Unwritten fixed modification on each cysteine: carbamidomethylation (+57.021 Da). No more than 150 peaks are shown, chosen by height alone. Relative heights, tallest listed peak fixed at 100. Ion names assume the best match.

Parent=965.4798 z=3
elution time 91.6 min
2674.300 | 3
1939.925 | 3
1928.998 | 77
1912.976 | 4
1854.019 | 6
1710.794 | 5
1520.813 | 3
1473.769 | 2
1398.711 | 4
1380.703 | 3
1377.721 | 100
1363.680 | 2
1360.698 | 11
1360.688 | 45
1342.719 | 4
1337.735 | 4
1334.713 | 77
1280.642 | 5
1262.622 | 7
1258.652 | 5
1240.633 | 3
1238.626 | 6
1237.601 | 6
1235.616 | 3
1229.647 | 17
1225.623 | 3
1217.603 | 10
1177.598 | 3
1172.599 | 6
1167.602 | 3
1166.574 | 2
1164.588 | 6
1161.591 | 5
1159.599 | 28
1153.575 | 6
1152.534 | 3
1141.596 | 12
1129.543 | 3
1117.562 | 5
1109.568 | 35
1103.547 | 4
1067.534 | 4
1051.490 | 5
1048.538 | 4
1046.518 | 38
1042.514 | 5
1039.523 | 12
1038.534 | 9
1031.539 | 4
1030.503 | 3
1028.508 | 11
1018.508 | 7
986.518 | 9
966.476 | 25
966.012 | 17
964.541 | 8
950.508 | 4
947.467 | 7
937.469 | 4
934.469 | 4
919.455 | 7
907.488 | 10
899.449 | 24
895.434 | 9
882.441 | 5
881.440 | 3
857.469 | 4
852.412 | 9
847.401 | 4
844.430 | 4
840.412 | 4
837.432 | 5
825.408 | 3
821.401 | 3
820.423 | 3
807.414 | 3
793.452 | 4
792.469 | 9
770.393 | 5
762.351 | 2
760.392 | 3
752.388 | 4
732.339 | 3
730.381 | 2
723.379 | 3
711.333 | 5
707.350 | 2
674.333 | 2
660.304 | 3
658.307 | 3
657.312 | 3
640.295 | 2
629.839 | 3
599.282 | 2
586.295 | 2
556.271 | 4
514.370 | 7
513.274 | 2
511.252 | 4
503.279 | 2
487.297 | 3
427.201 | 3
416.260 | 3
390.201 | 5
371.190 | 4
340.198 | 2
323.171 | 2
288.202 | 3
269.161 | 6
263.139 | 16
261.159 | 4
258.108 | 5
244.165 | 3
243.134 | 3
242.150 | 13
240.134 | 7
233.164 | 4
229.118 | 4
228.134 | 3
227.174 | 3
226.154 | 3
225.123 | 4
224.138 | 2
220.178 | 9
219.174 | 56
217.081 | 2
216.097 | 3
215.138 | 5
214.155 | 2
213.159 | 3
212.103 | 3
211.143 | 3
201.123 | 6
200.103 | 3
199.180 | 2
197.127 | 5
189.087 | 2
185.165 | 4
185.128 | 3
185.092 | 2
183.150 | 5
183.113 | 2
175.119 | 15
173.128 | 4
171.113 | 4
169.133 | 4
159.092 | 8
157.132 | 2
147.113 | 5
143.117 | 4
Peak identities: none
Sequence: no confident match

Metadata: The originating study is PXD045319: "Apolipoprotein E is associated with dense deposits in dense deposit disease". Sampled organism(s): Homo sapiens. Experimental condition: material: laser-microdissected glomeruli (FFPE kidney biopsy); clinical group: dense deposit disease. Protease: trypsin.